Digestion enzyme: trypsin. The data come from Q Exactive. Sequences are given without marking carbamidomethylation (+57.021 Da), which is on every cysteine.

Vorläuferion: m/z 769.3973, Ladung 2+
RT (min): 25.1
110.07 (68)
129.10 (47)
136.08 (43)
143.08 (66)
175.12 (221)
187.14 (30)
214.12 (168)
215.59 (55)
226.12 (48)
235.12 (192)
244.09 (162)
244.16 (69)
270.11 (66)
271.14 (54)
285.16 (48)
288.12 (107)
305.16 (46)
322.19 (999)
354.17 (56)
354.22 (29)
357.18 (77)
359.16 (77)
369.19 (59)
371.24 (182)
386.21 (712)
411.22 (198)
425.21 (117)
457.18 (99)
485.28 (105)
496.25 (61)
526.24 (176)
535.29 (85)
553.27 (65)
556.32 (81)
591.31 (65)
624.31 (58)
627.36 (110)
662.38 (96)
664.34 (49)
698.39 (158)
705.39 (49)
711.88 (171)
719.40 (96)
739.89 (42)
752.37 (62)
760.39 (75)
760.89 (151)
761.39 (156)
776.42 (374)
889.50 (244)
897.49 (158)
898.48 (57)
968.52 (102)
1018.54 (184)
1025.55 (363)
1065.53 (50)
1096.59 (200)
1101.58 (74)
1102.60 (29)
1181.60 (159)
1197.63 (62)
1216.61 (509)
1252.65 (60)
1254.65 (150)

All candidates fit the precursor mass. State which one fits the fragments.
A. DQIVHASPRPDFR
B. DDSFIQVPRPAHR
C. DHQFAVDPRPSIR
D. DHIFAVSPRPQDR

Candidate A, DQIVHASPRPDFR. Matched b and y ions: 9 for A, 2 for B, 2 for C and 3 for D.

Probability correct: 99%
Assigned peaks: 175.12 -> y1+ | 322.19 -> y2+ | 591.31 -> y10++ | 711.88 -> y12++ | 244.09 -> b2+ | 357.18 -> b3+ | 664.34 -> b6+ | 1101.58 -> b10+ | 1216.61 -> b11+ | 305.16 -> y2-NH3+ | 1065.53 -> y9-NH3+ | 760.39 -> prec-H2O++ | 369.19 -> int. RPD | 110.07 -> imm(H)
Apparently also in the isolation window: ASEAYELGGPGHPVR, 2+, precursor 770.38. Ions: 288.12 -> b3+ | 359.16 -> b4+ | 371.24 -> y3+ | 662.38 -> y6+ | 719.40 -> y7+ | 776.42 -> y8+ | 889.50 -> y9+ | 1018.54 -> y10+ | 1181.60 -> y11+ | 1252.65 -> y12+